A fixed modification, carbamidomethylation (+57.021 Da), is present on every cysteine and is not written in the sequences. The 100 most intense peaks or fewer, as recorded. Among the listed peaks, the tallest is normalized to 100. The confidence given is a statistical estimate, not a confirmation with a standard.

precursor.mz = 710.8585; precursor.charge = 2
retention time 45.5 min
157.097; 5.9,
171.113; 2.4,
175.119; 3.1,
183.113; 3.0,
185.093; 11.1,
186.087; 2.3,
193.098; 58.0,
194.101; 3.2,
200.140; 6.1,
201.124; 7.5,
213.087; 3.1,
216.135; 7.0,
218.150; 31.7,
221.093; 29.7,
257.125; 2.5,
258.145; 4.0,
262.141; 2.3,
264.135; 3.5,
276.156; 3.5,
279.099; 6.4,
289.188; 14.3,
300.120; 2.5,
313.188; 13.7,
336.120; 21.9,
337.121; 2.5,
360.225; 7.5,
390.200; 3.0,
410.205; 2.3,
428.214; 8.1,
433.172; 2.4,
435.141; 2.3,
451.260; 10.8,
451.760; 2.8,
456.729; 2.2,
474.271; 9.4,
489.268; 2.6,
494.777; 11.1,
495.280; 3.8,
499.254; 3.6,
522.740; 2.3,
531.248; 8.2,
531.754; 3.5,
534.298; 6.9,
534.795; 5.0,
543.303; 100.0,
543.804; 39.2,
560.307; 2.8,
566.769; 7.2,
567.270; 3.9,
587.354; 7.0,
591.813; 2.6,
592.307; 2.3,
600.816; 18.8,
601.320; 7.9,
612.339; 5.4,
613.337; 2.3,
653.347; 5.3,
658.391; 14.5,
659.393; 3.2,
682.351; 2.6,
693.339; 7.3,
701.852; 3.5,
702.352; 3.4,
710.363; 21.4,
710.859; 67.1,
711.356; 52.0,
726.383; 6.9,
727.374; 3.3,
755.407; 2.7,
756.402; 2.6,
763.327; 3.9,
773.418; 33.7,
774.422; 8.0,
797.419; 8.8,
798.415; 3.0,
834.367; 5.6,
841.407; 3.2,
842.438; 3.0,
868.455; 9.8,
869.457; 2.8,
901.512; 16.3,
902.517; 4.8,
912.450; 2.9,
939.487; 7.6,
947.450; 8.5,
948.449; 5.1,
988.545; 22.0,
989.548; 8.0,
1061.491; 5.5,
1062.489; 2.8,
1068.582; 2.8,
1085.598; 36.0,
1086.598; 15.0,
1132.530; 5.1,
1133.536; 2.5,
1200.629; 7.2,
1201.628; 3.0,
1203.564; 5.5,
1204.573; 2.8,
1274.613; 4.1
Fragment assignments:
543.303: y11^2
710.859: p^2
193.098: a2
711.356: p^2 13C
543.804: y11^2 13C
1085.598: y11
773.418: y8
218.150: y2
221.093: b2
988.545: y10
336.120: b3
600.816: y12^2
901.512: y9
1086.598: y11 13C
658.391: y7
289.188: y3
313.188: internal PSK
494.777: y10^2
185.093: internal PS
451.260: y9^2
474.271: y5
947.450: b9
531.248: b10^2
428.214: internal DPSK
989.548: y10 13C
774.422: y8 13C
601.320: y12^2 13C
201.124: y2-NH3
360.225: y4
566.769: b11^2
1200.629: y12
216.135: internal SK
587.354: y6
534.298: y11-H2O^2
279.099: internal YD
200.140: y2-H2O
157.097: internal PS-CO
834.367: b8
1061.491: b10
1203.564: b12
612.339: internal PSKDAL
948.449: b9 13C
1132.530: b11
534.795: y11-H2O^2 13C
902.517: y9 13C
1274.613: b13
567.270: b11^2 13C
763.327: b7
495.280: y10^2 13C
499.254: internal PSKDA
701.852: p-H2O^2
531.754: b10^2 13C
702.352: p-H2O^2 13C
659.393: y7 13C
194.101: a2 13C
213.087: internal DP
1201.628: y12 13C
1062.489: b10 13C
451.760: y9^2 13C
1204.573: b12 13C
755.407: y8-H2O
682.351: y13^2
591.813: y12-H2O^2
337.121: b3 13C
1133.536: b11 13C
257.125: internal NAA
300.120: internal DPS
433.172: b4
592.307: y12-NH3^2
522.740: b10-NH3^2
186.087: internal NA
613.337: internal PSKDAL 13C
Likeliest peptide: GYDPSKDALNAAAK
Match probability: 99%
Mods: none
Theoretical neutral mass: 1419.6994 Da
Precursor error: +2.1 ppm
Share of listed intensity explained: 87%
Cleavages seen: 13 of 13
Protein match: 3-hydroxyisobutyrate dehydrogenase (Hibadh, B3GQU6)
Organism: Bombyx mori
Precursor neutral mass: 1419.702 Da

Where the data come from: The sample was taken from Bombyx mori. Experimental condition: material: whole animal; time: pupa, day 3 post-pupation; stage: pupa. Digestion was done with trypsin. The fragmentation method was HCD, and the measurements were made on Orbitrap Exploris 480.